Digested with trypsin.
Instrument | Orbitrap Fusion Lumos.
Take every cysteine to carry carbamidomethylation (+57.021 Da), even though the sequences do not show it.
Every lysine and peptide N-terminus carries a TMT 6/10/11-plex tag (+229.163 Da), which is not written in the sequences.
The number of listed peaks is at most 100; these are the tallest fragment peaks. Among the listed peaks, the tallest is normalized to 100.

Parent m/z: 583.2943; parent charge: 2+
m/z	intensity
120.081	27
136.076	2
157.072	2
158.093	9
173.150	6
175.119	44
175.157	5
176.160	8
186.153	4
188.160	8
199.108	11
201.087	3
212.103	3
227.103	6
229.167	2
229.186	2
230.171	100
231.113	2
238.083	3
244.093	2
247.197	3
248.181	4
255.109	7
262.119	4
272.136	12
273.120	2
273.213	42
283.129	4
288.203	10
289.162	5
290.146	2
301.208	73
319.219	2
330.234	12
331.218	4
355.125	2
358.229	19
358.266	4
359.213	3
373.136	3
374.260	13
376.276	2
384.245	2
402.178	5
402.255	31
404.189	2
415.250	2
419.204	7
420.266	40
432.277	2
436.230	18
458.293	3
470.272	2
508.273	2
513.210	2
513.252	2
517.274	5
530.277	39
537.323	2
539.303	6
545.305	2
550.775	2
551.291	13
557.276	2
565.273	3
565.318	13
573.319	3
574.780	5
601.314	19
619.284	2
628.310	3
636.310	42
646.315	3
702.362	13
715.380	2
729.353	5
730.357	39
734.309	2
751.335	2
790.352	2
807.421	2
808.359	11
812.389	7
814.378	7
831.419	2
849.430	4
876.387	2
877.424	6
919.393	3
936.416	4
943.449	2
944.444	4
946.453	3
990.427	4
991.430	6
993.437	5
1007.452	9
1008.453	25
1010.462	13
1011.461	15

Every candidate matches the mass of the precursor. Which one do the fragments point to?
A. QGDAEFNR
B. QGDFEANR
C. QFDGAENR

A (QGDAEFNR). Compare the matched b and y ions: 13 for A, 9 for B and 5 for C.

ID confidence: 0.99
Fragment assignments: 175.12 (y1 +R) | 289.16 (y2 +N) | 436.23 (y3 +F) | 565.27 (y4 +E) | 636.31 (y5 +A) | 751.34 (y6 +D) | 808.36 (y7 +G) | 358.23 (b1 +Q) | 415.25 (b2 +G) | 530.28 (b3 +D) | 601.31 (b4 +A) | 730.36 (b5 +E) | 877.42 (b6 +F) | 158.09 (y1-NH3) | 272.14 (y2-NH3) | 419.20 (y3-NH3) | 619.28 (y5-NH3) | 734.31 (y6-NH3) | 790.35 (y7-H2O) | 513.25 (b3-NH3) | 330.23 (a1) | 573.32 (a4) | 702.36 (a5) | 849.43 (a6) | 574.78 (precursor-NH3²⁺) | 244.09 (internal GDA) | 373.14 (internal GDAE) | 120.08 (imm F) | 230.17 (tag ion)